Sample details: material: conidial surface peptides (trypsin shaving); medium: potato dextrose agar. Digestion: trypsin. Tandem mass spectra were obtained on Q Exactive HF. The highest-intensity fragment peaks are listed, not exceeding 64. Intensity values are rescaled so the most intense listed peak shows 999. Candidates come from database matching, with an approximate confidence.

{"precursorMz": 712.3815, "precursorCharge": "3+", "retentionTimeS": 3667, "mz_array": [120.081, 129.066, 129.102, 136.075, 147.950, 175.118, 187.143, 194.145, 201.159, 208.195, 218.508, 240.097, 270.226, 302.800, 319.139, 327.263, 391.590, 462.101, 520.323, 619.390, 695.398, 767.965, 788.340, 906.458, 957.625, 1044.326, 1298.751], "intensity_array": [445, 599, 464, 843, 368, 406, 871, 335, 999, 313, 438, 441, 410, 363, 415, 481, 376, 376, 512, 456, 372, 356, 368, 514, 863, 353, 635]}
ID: QQGNFYVPDEPKLVFVVR (0.90)
Mods: none
Elemental formula: C100H151N25O27
Theoretical neutral mass: 2134.1211 Da
Error: +0.7 ppm
Backbone bonds with an ion: 5 of 17
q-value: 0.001
Precursor neutral mass: 2134.123 Da
Order not shown by the fragments: Q1-V7, P8-E10, P11-L13, F15-V17
Matched peaks: 120.081 is F immonium | 136.075 is Y immonium | 175.118 is y1 | 240.097 is b2-NH3 | 319.139 is int GNF | 520.323 is y4 | 619.390 is y5 | 957.625 is y8 | 1298.751 is y11